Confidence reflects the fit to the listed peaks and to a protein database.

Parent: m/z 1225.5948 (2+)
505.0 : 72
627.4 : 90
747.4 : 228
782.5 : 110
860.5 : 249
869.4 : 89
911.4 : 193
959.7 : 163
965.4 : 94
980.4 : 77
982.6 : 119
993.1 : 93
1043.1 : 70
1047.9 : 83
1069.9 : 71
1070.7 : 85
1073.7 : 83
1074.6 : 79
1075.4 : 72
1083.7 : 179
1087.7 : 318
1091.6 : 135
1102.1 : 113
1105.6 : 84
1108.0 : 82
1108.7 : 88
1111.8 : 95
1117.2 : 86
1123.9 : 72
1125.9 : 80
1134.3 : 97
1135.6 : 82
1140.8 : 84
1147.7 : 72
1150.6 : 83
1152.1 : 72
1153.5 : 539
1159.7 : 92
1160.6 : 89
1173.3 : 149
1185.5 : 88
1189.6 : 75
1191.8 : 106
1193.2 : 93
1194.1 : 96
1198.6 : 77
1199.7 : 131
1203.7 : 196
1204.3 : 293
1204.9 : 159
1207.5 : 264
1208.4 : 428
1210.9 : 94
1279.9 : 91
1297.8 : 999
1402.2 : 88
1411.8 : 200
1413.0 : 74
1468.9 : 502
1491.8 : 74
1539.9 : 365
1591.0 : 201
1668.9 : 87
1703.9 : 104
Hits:
1. [Carbamidomethyl]-VQYGYNEAGNPIQVIDDAEGLK, 85%
2. none of these, 15%
Modifications: carbamidomethylation on the N-terminus
Molecular formula: C107H164N28O38
Precursor error: -0.4 ppm
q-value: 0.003
Species: Bacillus subtilis
Order not fixed by the main ion series: Y3-N6, P11-I12, D16-K22
Labelled peaks:
ion	m/z
y7	747.4
b6	782.5
y8	860.5
b7	911.4
y9	959.7
b8-NH3	965.4
b8	982.6
y10-NH3	1070.7
y20^2	1083.7
y10	1087.7
b10-H2O	1135.6
y21^2	1147.7
b10	1153.5
y12	1297.8
y13	1411.8
y14	1468.9
b13	1491.8
y15	1539.9
y16	1668.9
b15	1703.9

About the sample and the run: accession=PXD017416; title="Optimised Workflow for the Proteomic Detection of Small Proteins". The sample under study is from Bacillus subtilis subsp. subtilis str. 168. Conditions of this sample: strain: 168 trp+; material: cells (intracellular proteins); extract: Lys-C digest; method: LTQ Orbitrap Elite, CID. Note that fragmentation was by CID. Low-resolution MS/MS; allow 0.5 m/z on fragment masses.